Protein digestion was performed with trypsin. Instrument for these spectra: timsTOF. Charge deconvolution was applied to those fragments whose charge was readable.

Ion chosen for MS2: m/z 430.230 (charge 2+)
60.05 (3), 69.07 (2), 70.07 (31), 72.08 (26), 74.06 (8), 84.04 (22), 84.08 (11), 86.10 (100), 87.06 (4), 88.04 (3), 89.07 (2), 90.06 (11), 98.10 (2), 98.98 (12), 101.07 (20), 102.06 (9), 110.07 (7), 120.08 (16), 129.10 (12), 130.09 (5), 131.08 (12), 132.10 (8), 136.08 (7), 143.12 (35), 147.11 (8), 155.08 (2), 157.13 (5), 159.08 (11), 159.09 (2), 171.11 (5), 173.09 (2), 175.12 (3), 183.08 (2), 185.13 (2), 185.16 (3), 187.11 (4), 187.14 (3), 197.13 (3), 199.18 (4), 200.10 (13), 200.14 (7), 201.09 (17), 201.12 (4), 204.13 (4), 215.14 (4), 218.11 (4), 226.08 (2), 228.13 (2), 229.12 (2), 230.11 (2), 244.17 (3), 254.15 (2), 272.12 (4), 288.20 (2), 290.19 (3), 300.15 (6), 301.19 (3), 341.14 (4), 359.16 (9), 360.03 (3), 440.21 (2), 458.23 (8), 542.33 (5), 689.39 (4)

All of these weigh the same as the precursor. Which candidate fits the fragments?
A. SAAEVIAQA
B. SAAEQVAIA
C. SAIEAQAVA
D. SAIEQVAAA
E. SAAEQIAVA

Final answer: A, SAAEVIAQA. The b and y ion matches total 6 for A, 4 for B, 2 for C, 2 for D and 4 for E.

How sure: very strong
Ion assignments:
a1	60.05
immonium V	72.08
immonium E-H2O	84.04
immonium L/I	86.10
y1	90.06
immonium Q	101.07
immonium E	102.06
a2	131.08
b2	159.08
y2-H2O	200.10
y2-NH3	201.09
y2	218.11
b3	230.11
y3-NH3	272.12
int(AEV)	300.15
b4-H2O	341.14
b4	359.16
b5-H2O	440.21
b5	458.23